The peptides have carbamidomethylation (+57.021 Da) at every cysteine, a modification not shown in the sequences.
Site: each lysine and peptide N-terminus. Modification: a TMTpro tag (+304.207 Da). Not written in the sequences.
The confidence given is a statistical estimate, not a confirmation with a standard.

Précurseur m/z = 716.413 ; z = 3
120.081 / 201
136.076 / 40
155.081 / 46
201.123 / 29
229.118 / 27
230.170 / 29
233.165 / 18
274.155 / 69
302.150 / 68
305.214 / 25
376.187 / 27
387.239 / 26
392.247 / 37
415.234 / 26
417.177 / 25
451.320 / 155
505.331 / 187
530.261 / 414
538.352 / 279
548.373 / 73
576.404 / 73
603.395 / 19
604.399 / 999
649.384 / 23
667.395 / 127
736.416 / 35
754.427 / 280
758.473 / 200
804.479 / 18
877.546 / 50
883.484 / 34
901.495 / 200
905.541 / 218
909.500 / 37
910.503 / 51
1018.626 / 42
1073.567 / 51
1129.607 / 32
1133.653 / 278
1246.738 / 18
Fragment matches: y1 +K at 451.320, y2 +S at 538.352, y3 +E at 667.395, y4 +S at 754.427, y5 +F at 901.495, y7 +DI at 1129.607, b1 +S at 392.247, b2 +L at 505.331, b3 +V at 604.399, b5 +PG at 758.473, b6 +F at 905.541, b7 +I at 1018.626, b8 +D at 1133.653, b9 +I at 1246.738, y3-H2O at 649.384, y4-H2O at 736.416, y5-H2O at 883.484, a3 at 576.404, a6 at 877.546, int(PG) at 155.081, int(ID-CO) at 201.123, int(ID) at 229.118, int(PGF) at 302.150, int(FID) at 376.187, int(PGFI) at 415.234, int(PGFID) at 530.261, imm. F at 120.081, tag ion at 305.214
Possible sequences:
#1 SLVPGFIDIFSESK (prob. 0.99)
PTMs: only the fixed ones
Intensity explained: 90%
Cleavages seen: 12 of 13
Cleavage: one end was not made by the enzyme
Residues whose order the peaks leave open: P4-G5

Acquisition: Sample source (organism): Rattus norvegicus. Sample details: material: hippocampus; time: young adult (8 weeks old at start); tmt mix: ethanol gavage and water gavage rats; fraction: 16. Enzyme used for proteolysis: trypsin. What were the spectra measured on? Q Exactive HF.